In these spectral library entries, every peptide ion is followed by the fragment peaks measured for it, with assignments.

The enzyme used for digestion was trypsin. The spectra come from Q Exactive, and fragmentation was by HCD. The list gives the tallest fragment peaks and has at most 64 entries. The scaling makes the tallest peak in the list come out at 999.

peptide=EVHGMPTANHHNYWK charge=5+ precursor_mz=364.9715
101.071 39
102.056 69 a1
109.076 30
110.072 295 imm(H)
120.081 83
129.103 293 y1-H2O
130.065 29
130.087 108 y1-NH3
133.043 163
136.076 104 imm(Y)
141.103 45
143.118 30
147.055 34
147.113 188 y1
157.134 51
159.092 109 imm(W)
171.113 45
173.128 32
174.055 35
175.103 33
175.119 201
179.597 30
183.112 31
187.144 261
193.594 41
199.181 75
201.123 32 a2
215.139 68
218.060 136
219.044 284
230.619 584
236.070 999
251.151 52
258.165 86
274.188 103
277.617 35
290.081 290
294.146 36
306.621 53
312.583 34
313.130 36
315.167 110
333.193 44 y2
347.184 42
348.167 496 b3-H2O
356.718 32
386.678 31
405.188 157 b4-H2O
423.201 79 b4
467.160 151
486.270 92
503.297 64
515.320 270
522.259 31
532.268 36
535.251 45 y8²⁺
536.230 37 b5-H2O
554.227 42
564.348 38
585.777 72 y9²⁺
610.293 37 y4
616.361 30
640.224 31
747.352 29 y5
Reliability: high, 99%

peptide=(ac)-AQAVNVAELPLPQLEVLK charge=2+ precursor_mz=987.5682
101.071 50 imm(Q)
109.722 47
114.056 40 b1
115.177 26
120.081 69
129.103 37 y1-H2O
136.076 42
147.113 61 y1
159.092 52
175.119 26
183.150 35
201.123 27
214.119 72 a2
226.119 38 internal PQ
242.114 423 b2
260.197 33 y2
285.157 55 a3
300.154 30 internal VAE
313.151 999 b3
313.186 35 internal VNV
339.204 43 internal LPQ
358.171 28
359.265 30 y3
384.226 61 a4
412.220 598 b4
414.196 48 internal NVAE
459.293 48
468.247 67 internal PQLE
488.311 40 y4
526.263 158 b5
549.339 29 internal PLPQL
567.315 79 internal PQLEV
587.353 37
601.392 39 y5
625.332 539 b6
639.315 31
640.293 31
657.324 56
678.383 60 internal PLPQLE
679.374 26
680.407 45
688.400 31
696.368 107 b7
728.355 27
752.394 35
753.382 32
770.410 76
777.454 79
801.480 45
823.426 29
825.416 32 b8
826.506 333 y7
841.444 48
890.538 59
969.544 39
970.539 49
1036.643 643 y9
1149.729 145 y10
1278.773 113 y11
1349.806 277 y12
1351.831 53
1448.871 42 y13
1449.863 44 y13+i
1562.927 111 y14
Reliability: high, 99%

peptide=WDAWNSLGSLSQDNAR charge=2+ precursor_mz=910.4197
105.268 39
130.066 63
159.092 285 imm(W)
167.082 41
175.119 92 y1
197.128 41
222.124 43
230.130 48 internal AW-CO
258.123 81 internal AW
285.087 65
301.130 51 internal WN
302.114 272 b2
314.117 552
316.115 124
328.128 51
356.125 80
360.200 148 y3
373.151 397 b3
385.191 167
387.189 54
413.186 445
415.185 164
475.226 94 y4
512.256 109
531.234 65 a4
559.230 50 b4
577.323 65
595.293 137
603.287 75 y5
613.306 40
628.251 50
656.251 64 b5-NH3
673.276 60 b5
690.318 334 y6
725.258 51
742.372 52
744.359 40
803.402 176 y7
804.394 63
890.434 205 y8
901.910 54 precursor-NH3²⁺
929.436 50
947.455 999 y9
986.556 170
987.555 227
1057.591 101
1058.594 155
1060.541 348 y10
1129.552 40 y11-H2O
1147.572 438 y11
1204.660 59
1205.668 96
1206.669 123
1243.596 40 y12-H2O
1244.589 87 y12-NH3
1261.617 519 y12
1305.712 106
1306.712 207
1307.711 276
1405.775 74
1406.785 122
1447.702 124 y13
1518.735 56 y14
1633.748 42 y15
Reliability: high, 99%